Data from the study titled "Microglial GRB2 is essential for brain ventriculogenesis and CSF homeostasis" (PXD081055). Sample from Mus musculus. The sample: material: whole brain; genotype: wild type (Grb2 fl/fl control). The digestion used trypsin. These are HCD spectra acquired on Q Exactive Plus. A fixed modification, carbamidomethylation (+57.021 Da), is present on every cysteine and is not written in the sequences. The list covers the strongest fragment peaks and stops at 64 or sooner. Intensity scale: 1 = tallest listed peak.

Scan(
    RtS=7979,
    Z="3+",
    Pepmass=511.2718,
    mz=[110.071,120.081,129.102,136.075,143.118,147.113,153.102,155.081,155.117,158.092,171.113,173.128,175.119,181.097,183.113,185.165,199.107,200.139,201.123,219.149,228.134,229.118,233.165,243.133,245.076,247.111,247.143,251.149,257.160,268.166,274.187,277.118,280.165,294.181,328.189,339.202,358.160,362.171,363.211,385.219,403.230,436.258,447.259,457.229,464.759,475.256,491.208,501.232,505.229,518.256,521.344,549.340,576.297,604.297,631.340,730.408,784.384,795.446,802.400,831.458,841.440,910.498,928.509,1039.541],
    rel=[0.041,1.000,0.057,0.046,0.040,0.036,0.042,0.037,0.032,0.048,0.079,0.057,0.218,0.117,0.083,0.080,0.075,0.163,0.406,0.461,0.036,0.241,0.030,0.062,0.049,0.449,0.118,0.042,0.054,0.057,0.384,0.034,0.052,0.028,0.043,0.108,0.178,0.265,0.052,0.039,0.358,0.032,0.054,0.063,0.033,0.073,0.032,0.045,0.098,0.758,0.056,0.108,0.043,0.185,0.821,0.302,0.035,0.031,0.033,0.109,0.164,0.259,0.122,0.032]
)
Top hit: FVDLEPTVIDEVR [near certain]
Modifications: none; Elemental formula: C69H110N16O23; Mass error: +0.4 ppm; Matched intensity: 78%; Observed mass: 1530.794 Da; Specificity: one end was not made by the enzyme; Order taken from the database: F1-V2
Matched peaks: 120.081 Imm-F; 158.092 y1-NH3; 171.113 internal-PT-CO; 173.128 internal-TV-CO; 175.119 y1; 181.097 internal-PT-H2O; 183.113 internal-TV-H2O; 199.107 internal-PT; 201.123 internal-TV; 219.149 a2; 229.118 internal-DL; 243.133 internal-LE; 245.076 internal-DE; 247.143 b2; 257.160 y2-NH3; 274.187 y2; 328.189 internal-VDL; 358.160 internal-DLE; 362.171 b3; 385.219 y3-H2O; 403.230 y3; 447.259 a4; 457.229 internal-VDLE; 464.759 y8(2+); 475.256 b4; 501.232 y4-NH3; 518.256 y4; 604.297 b5; 631.340 y5; 730.408 y6; 784.384 b7-H2O; 802.400 b7; 831.458 y7; 910.498 y8-H2O; 928.509 y8; 1039.541 y9-H2O